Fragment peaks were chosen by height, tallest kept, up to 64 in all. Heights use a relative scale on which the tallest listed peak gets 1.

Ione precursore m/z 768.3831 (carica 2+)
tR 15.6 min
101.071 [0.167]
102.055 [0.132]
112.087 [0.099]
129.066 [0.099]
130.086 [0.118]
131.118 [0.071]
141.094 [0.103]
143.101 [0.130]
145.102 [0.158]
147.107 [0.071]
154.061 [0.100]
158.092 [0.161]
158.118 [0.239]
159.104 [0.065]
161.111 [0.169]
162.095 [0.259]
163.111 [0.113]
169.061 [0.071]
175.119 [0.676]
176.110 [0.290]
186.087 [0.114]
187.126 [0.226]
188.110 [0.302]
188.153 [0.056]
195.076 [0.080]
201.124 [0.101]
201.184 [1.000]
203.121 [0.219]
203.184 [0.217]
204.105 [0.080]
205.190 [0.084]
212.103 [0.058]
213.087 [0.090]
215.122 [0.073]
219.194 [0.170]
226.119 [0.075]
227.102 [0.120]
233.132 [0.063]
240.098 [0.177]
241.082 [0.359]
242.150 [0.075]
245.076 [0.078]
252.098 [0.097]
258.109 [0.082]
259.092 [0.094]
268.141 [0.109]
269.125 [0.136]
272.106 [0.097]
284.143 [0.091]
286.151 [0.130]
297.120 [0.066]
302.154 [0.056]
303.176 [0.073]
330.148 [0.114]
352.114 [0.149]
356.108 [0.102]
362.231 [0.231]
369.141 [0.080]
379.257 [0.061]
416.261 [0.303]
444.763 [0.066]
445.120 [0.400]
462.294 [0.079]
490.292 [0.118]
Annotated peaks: 175.119 [y1]; 303.176 [y2]; 416.261 [y3]; 362.231 [b1]; 490.292 [b2]; 158.092 [y1-NH3]; 286.151 [y2-NH3]; 462.294 [a2]; 101.071 [imm(Q)]; 102.055 [imm(E)]; 112.087 [imm(R-NH3)]
Potential peptides: {"[+304.2054]-GQQEEEDLQR": 0.99}
Formula: C55[13C]7H102N19[15N]O25; Mass error: -0.9 ppm; Cleavages seen: 5 of 9; Protein: Ankyrin repeat domain 13 family, member D (Predicted) (Ankrd13d, A6HYX0); Location: 587-596; Stretches of unproven order: Q3-D7

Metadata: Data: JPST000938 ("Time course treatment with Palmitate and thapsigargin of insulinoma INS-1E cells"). Derived from Rattus rattus. Sample conditions: material: INS-1E insulinoma cells; strain: INS-1E. Proteolysis was carried out with trypsin. Which instrument and fragmentation? LTQ Orbitrap Velos and HCD.